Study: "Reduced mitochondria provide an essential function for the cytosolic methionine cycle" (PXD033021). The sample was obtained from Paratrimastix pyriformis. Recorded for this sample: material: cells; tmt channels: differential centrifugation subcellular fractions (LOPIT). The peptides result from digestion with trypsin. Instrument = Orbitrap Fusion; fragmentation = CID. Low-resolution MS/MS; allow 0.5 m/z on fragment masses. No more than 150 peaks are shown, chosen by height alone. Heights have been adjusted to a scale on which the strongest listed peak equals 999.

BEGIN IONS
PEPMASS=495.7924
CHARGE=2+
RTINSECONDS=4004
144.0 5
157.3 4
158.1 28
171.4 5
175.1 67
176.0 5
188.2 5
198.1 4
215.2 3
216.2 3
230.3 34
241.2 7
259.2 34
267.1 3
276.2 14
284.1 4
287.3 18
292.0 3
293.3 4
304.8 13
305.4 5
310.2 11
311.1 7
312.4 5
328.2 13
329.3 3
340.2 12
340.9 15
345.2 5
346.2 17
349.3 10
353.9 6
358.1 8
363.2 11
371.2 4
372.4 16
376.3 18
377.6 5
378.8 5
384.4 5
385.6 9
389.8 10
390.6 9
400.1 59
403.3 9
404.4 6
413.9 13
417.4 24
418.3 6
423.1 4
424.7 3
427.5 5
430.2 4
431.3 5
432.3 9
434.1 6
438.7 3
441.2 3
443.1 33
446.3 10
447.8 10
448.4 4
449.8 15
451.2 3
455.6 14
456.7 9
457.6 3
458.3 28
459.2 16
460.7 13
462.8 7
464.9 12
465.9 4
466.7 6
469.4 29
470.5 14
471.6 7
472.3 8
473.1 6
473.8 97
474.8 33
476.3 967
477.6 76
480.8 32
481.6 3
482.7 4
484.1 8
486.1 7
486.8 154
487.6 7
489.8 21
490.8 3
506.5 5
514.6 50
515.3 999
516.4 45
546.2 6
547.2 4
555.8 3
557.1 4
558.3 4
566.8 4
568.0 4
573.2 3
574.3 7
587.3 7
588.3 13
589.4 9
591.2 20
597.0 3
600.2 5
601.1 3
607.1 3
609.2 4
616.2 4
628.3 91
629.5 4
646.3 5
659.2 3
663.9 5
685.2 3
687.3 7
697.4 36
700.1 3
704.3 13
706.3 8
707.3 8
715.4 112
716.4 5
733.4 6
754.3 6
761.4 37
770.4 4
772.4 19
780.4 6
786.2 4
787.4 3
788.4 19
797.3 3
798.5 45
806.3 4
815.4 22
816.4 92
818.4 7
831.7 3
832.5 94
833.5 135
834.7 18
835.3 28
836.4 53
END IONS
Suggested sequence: [TMT6plex]-GLDLSTR
Confidence in the match: near certain
Modified residues: a TMT 6/10/11-plex tag on the N-terminus | Elemental formula: C39[13C]4H76N11[15N]O14 | Calculated monoisotopic mass: 989.5708 Da | Mass error: -0.6 ppm | Backbone bonds with an ion: 5 of 6 | Precursor neutral mass: 989.570 Da
Assigned peaks: y1 at 175.1, y4 at 476.3, y5 at 591.2, b3 at 515.3, b4 at 628.3, b5 at 715.4, b6 at 816.4, y1-NH3 at 158.1, y4-H2O at 458.3, b5-H2O at 697.4, b6-H2O at 798.5, parent-H2O++ at 486.8, b3 isotope at 516.4, b4 isotope at 629.5, b5 isotope at 716.4